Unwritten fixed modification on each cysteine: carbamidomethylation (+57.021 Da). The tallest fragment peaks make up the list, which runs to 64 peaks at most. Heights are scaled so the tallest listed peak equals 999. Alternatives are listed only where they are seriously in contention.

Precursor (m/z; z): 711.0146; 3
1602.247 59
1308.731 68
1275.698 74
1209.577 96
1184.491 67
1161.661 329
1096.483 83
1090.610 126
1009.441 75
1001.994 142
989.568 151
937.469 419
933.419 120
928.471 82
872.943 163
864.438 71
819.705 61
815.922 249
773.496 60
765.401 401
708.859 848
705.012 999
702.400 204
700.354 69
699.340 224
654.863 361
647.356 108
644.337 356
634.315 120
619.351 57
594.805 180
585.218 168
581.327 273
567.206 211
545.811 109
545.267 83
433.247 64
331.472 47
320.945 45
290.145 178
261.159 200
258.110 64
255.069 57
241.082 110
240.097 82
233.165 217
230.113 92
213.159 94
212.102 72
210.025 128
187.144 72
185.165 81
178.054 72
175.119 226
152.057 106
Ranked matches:
1. QEENTIEVVRPSDSKEDR 99%
Calculated mass: 2130.0189 Da
Precursor mass error: +1.4 ppm
Share of listed intensity explained: 56%
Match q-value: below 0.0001
Precursor neutral mass: 2130.022 Da
Stretches of unproven order: P11-D13, S14-E16
Fragment matches:
1602.247 59 "?"
1308.731 68 "?"
1275.698 74 "?"
1209.577 96 "?"
1184.491 67 "?"
1161.661 329 "?"
1096.483 83 "?"
1090.610 126 "?"
1009.441 75 "?"
1001.994 142 "y17^2"
989.568 151 "?"
937.469 419 "y16^2"
933.419 120 "y8"
928.471 82 "y16-H2O^2"
872.943 163 "y15^2"
864.438 71 "y15-NH3^2"
819.705 61 "?"
815.922 249 "y14^2"
773.496 60 "?"
765.401 401 "y13^2"
708.859 848 "y12^2"
705.012 999 "precursor-H2O^3"
702.400 204 "?"
700.354 69 "y12-NH3^2"
699.340 224 "?"
654.863 361 "?"
647.356 108 "?"
644.337 356 "y11^2"
634.315 120 "y5"
619.351 57 "?"
594.805 180 "y10^2"
585.218 168 "b5-NH3"
581.327 273 "?"
567.206 211 "?"
545.811 109 "?"
545.267 83 "y9^2"
433.247 64 "?"
331.472 47 "?"
320.945 45 "?"
290.145 178 "y2"
261.159 200 "?"
258.110 64 "b2"
255.069 57 "?"
241.082 110 "b2-NH3"
240.097 82 "b2-H2O"
233.165 217 "?"
230.113 92 "a2"
213.159 94 "?"
212.102 72 "?"
210.025 128 "?"
187.144 72 "?"
185.165 81 "?"
178.054 72 "?"
175.119 226 "y1"
152.057 106 "?"

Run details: Organism(s): Staphylococcus aureus. Sample details: material: cytoplasmic proteins; method: label-free nanoLC-MS/MS. Proteins were digested with trypsin.